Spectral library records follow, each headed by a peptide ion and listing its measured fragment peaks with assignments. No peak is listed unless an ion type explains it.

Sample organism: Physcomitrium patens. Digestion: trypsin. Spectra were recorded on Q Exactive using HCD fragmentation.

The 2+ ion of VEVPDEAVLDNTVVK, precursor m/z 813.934
147.113 / 53 "y1"
185.092 / 37 "int PD-CO"
201.123 / 306 "a2"
213.087 / 194 "int PD"
229.118 / 999 "b2"
246.181 / 54 "y2"
328.187 / 112 "b3"
342.129 / 125 "int PDE"
413.167 / 138 "int PDEA"
512.233 / 77 "int PDEAV"
560.338 / 76 "y5"
625.316 / 34 "int PDEAVL"
650.345 / 294 "y12++"
675.368 / 146 "y6"
699.876 / 73 "y13++"
740.343 / 54 "b7"
788.449 / 213 "y7"
887.520 / 145 "y8"
958.551 / 96 "y9"
1087.614 / 129 "y10"
1299.681 / 374 "y12"
Certainty: very high

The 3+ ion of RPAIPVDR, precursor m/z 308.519
112.087 / 70 "imm R-NH3"
157.108 / 53 "y1-H2O"
158.092 / 97 "y1-NH3"
175.119 / 813 "y1"
243.637 / 405 "y4++"
254.161 / 79 "b2"
273.118 / 80 "y2-NH3"
290.144 / 175 "y2"
297.202 / 156 "a3"
325.198 / 999 "b3"
389.214 / 247 "y3"
410.287 / 305 "a4"
438.283 / 178 "b4"
469.244 / 58 "y4-NH3"
486.266 / 598 "y4"
Certainty: very high

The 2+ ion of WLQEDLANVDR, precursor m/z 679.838
101.071 / 345 "imm Q"
159.091 / 559 "imm W"
175.120 / 378 "y1"
242.149 / 160 "int LQ"
272.175 / 999 "a2"
300.171 / 313 "b2"
503.255 / 354 "y4"
521.252 / 178 "y9-H2O++"
574.291 / 426 "y5"
687.383 / 463 "y6"
802.401 / 484 "y7"
931.443 / 572 "y8"
1042.479 / 335 "y9-NH3"
1059.511 / 830 "y9"
1172.604 / 209 "y10"
Certainty: very high